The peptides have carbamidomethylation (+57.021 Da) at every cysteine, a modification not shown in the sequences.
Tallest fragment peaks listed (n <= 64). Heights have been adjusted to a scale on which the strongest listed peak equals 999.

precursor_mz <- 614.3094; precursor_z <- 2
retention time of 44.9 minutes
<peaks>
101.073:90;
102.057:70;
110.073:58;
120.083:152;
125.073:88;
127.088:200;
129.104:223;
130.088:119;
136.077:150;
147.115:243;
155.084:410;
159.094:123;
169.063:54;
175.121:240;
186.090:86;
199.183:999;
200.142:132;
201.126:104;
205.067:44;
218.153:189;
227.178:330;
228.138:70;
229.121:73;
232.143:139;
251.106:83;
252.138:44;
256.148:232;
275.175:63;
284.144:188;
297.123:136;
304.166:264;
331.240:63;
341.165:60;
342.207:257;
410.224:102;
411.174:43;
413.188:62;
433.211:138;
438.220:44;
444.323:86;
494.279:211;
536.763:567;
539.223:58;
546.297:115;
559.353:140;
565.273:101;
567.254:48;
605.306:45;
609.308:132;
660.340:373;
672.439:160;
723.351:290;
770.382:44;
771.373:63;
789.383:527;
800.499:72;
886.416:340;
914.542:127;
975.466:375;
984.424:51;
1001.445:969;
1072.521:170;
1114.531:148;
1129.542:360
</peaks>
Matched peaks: y1 (175.121), y2 (232.143), y4 (494.279), y5 (609.308), y6 (723.351), y7 (886.416), y8 (1001.445), y9 (1114.531), b2 (227.178), b3 (342.207), y8-NH3 (984.424), a2 (199.183), parent-H2O^2 (605.306), Imm-Y (136.077)
Peptide: LLDYNDYVGR, 99%
Modified residues: none; Formula: C55H82N14O18; Share of listed intensity explained: 37%; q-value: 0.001; Termini: one end was not made by the enzyme; Residues whose order the peaks leave open: Y7-V8

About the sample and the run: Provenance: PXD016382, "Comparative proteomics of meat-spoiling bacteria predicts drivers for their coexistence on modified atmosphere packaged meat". Sample conditions: material: bacterial cells; medium: meat simulation medium; time: exponential growth phase. Enzyme used for proteolysis: trypsin. Mass spectrometer: Q Exactive HF-X. Fragmentation method: HCD.